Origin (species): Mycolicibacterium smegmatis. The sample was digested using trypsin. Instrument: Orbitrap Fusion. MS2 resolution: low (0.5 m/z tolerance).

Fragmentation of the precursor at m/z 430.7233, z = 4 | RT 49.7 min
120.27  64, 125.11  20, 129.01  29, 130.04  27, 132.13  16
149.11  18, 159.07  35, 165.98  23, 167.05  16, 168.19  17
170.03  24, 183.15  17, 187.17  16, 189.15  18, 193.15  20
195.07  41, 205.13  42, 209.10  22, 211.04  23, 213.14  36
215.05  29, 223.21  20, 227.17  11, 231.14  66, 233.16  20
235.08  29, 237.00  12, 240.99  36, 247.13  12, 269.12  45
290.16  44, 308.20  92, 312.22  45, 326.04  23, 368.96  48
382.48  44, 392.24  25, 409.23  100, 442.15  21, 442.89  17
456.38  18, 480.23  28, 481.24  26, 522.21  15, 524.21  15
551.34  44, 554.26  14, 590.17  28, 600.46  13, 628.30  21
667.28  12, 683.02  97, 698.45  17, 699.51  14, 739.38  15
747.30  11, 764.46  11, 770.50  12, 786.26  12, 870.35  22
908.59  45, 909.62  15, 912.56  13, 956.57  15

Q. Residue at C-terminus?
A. Arginine, written R.

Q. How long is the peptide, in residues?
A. The peptide has 14 residues.

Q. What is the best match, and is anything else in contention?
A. EEPWNRPLFAAPHR
Estimated confidence: 98%

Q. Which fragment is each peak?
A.
312.22,y2
409.23,y3
205.13,y3 2+
480.23,y4
551.34,y5
698.45,y6
908.59,y8
590.17,y10 2+
683.02,y11 2+
392.24,y3-NH3
524.21,b4-H2O
764.46,b13-H2O 2+
231.14,a2
628.30,a5
120.27,imm. F
159.07,imm. W
909.62,y8 isotope

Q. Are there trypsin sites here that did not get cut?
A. None were missed.

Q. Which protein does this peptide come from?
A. D-aminopeptidase (MSMEG_2092, A0QU64), residues 60 to 73.

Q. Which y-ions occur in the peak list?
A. y2, y3, y4, y5, y6, y8, y10 and y11.